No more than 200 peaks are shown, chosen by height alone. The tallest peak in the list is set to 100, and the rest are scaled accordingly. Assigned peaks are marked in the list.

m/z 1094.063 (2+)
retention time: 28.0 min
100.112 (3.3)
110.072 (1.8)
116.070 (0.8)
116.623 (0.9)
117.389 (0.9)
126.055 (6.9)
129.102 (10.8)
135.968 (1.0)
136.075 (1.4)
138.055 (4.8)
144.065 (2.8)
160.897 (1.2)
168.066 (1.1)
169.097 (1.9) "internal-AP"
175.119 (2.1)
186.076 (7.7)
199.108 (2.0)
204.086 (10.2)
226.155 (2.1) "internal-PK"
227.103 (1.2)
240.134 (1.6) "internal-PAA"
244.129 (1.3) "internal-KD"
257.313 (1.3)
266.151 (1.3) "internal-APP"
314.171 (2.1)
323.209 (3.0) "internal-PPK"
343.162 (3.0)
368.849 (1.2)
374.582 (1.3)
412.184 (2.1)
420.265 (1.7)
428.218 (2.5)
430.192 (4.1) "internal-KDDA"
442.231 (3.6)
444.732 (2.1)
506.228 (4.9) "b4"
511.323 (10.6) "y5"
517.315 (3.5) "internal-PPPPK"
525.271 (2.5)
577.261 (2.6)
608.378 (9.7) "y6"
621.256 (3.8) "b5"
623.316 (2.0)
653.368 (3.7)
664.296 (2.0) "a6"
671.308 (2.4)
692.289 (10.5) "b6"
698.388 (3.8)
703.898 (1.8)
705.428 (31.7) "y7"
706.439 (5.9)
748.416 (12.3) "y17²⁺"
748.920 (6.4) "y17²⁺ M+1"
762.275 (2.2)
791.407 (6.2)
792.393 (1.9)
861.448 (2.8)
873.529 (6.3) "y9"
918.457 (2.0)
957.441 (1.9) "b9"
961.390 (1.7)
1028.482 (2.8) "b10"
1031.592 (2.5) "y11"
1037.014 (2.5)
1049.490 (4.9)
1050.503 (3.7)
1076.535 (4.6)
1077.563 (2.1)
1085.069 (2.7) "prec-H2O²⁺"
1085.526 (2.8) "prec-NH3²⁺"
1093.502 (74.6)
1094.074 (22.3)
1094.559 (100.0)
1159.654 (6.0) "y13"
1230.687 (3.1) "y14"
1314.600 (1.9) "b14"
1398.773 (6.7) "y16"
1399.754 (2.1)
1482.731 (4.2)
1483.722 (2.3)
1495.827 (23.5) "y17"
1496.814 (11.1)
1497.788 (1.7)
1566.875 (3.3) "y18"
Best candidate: DFKDDAPPAAGASAPAPPPPKVA
Estimated probability: 98%
Modifications: none
Calculated monoisotopic mass: 2186.1008 Da
Intensity explained: 33%
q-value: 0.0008
Protein: Dihydrolipoamide acetyltransferase component of pyruvate dehydrogenase complex (LOC103512808, A0A3Q0J0I9)
Position in protein: 158-180
Neutral mass: 2186.111 Da

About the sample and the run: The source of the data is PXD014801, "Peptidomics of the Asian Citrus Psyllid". The sample originates from Diaphorina citri. Note that the peptides were measured with no protease digestion. These spectra were measured on Orbitrap Fusion Lumos.